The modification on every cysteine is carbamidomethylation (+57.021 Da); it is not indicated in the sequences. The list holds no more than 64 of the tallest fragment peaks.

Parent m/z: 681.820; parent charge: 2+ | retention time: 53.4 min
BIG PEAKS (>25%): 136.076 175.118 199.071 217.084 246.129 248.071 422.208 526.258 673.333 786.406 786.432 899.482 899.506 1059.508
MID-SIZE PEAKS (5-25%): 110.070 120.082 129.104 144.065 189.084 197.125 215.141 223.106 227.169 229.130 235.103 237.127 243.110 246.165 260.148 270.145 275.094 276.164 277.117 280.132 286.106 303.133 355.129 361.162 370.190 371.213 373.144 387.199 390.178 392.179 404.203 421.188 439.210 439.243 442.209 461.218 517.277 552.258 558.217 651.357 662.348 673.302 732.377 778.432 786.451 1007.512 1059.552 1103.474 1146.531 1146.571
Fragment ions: y1 +R 175.118; y2 +T 276.164; y4 +SY 526.258; y5 +F 673.333; y6 +L 786.406; y7 +L 899.506; y8 +C 1059.508; y9 +S 1146.571; b2 +DT 217.084; y3-NH3 422.208; b2-H2O 199.071; b3-H2O 286.106; a2 189.084; parent-NH3^2 673.302; imm. F 120.082; imm. Y 136.076
Best match: DTSCLLFSYTR
Certainty: secure, 99%
Chemical formula: C59H91N15O20S
Explained intensity: 39%
Cleavages seen: 8 of 10
Taxon: Mus musculus
Neutral mass: 1361.625 Da
Order not shown by the fragments: D1-T2, S8-Y9

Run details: Taxonomy: Mus musculus. Recorded for this sample: material: testis; genotype: PRSS37-EGFP knock-in heterozygous; extract: anti-GFP immunoprecipitation. The peptides result from digestion with trypsin. The spectra were recorded on TripleTOF 5600.